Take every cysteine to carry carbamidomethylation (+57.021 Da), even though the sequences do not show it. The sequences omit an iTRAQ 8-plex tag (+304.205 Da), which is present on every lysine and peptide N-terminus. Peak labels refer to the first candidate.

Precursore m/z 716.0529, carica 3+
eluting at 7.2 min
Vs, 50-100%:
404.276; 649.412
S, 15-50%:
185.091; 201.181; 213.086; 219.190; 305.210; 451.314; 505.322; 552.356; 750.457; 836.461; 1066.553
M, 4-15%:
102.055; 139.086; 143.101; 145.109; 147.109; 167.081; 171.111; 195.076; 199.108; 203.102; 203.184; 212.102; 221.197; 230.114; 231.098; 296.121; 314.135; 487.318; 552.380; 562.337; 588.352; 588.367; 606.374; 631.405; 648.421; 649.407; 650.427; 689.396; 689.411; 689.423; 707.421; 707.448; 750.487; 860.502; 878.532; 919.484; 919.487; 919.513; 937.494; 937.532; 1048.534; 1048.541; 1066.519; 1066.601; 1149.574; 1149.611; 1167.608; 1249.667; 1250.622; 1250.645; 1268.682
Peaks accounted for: {"451.31": "y1", "552.36": "y2", "649.41": "y3", "750.46": "y4", "878.53": "y5", "404.28": "b1", "505.32": "b2", "606.37": "b3", "707.42": "b4", "836.46": "b5", "937.53": "b6", "1066.55": "b7", "1167.61": "b8", "631.41": "y3-H2O", "860.50": "y5-H2O", "487.32": "b2-H2O", "588.37": "b3-H2O", "689.41": "b4-H2O", "919.51": "b6-H2O", "1048.54": "b7-H2O", "1149.61": "b8-H2O", "1250.65": "b9-H2O", "171.11": "int TP-CO", "185.09": "int TT-H2O", "199.11": "int TP", "203.10": "int TT", "212.10": "int TQ-H2O", "213.09": "int TE-H2O", "230.11": "int TQ", "231.10": "int TE", "102.06": "imm E", "305.21": "cleaved tag"}
Putative peptide: VTTTETETTQTPTK, probability 99%
PTMs: only the fixed ones
Calculated monoisotopic mass: 2145.1626 Da
Precursor mass error: -12.0 ppm
Intensity explained: 66%
Bond coverage: 13 of 13
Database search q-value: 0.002
From protein: Ferredoxin--NADP reductase, chloroplastic (Ahy_A01g003976, A0A445EUV7)
Protein positions: 51-64
Taxon: Arachis hypogaea
Measured neutral mass: 2145.137 Da
Residues the ladder does not order: none

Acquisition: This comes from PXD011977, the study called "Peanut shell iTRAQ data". The specimen is from Arachis hypogaea. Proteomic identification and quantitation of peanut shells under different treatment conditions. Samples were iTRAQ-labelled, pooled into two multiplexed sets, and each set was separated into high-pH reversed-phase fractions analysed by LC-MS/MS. Sample details: run type: fraction series; material: shell; extract: high-pH reversed-phase peptide fraction; itraq channels: mixed treatment conditions. Protease: trypsin. The mass spectrometer was TripleTOF 5600.